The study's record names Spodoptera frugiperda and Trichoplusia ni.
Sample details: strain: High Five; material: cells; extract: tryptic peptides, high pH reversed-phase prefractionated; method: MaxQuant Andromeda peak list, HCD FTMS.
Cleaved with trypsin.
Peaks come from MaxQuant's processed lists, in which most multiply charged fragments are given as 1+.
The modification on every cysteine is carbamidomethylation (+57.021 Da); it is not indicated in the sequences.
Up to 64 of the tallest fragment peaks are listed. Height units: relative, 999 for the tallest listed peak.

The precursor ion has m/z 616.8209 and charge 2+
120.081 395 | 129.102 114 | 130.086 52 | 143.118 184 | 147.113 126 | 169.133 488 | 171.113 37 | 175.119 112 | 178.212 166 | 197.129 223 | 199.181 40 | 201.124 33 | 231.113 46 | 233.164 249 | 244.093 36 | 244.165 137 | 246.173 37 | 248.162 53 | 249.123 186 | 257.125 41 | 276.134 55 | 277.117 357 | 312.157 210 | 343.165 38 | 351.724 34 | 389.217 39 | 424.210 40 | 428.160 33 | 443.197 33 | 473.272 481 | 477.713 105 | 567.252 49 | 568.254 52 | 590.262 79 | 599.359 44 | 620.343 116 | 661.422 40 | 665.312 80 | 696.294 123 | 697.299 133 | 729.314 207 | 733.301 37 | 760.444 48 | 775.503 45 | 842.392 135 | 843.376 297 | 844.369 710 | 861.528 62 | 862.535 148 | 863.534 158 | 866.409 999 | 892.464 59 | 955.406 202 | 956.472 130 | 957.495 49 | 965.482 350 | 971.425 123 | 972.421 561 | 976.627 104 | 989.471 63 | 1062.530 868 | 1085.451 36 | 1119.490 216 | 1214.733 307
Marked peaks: 147.113 (y1 +K), 248.162 (y2 +T), 473.272 (y4 +PQ), 620.343 (y5 +F), 866.409 (y7 +DM), 965.482 (y8 +V), 1062.530 (y9 +P), 171.113 (b2 +AV), 129.102 (y1-H2O), 130.086 (y1-NH3), 143.118 (a2), 312.157 (int(PVD)), 443.197 (int(PVDM)), 590.262 (int(PVDMF)), 120.081 (imm(F))
Suggested sequence: AVPVDMFPQTK (firm)
Modified residues: none; Chemical formula: C56H89N13O16S; Mass error: +0.1 ppm; Bonds covered: 7 of 10; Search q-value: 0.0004; Neutral mass: 1231.627 Da; Order not fixed by the main ion series: A1-V2, D5-M6, P8-Q9